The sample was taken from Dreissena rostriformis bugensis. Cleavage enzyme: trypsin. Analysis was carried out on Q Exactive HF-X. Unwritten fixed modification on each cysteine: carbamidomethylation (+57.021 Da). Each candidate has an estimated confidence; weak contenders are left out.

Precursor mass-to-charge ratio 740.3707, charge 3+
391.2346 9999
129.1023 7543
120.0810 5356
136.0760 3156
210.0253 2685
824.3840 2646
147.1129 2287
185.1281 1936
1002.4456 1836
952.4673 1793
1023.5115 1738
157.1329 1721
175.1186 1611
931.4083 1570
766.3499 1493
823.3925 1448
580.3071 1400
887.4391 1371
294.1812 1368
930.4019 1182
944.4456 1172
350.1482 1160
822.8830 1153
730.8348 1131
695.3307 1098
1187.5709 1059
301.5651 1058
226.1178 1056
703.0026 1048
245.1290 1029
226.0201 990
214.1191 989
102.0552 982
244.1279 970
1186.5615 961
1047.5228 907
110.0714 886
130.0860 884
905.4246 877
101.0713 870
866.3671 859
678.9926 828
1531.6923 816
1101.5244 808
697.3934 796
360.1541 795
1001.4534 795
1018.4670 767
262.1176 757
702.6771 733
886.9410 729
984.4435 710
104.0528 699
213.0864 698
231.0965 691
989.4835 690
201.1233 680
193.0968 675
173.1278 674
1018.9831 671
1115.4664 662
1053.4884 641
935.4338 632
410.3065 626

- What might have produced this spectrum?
  IAFDKLSEEYAKEDEIYR
Chance of being right: 0.99

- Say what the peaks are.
  102.0552 is immonium E, 120.0810 is immonium F, 136.0760 is immonium Y, 157.1329 is a2, 175.1186 is y1, 185.1281 is b2, 580.3071 is y4, 678.9926 is y16(3+), 695.3307 is y5, 766.3499 is y12(2+), 822.8830 is y13(2+), 824.3840 is y6, 886.9410 is y14(2+), 887.4391 is b8-17, 935.4338 is y7-17, 944.4456 is y15(2+), 952.4673 is y7, 1023.5115 is y8, 1053.4884 is y17(2+), 1186.5615 is y9, 1187.5709 is y9 iso1, 1531.6923 is y12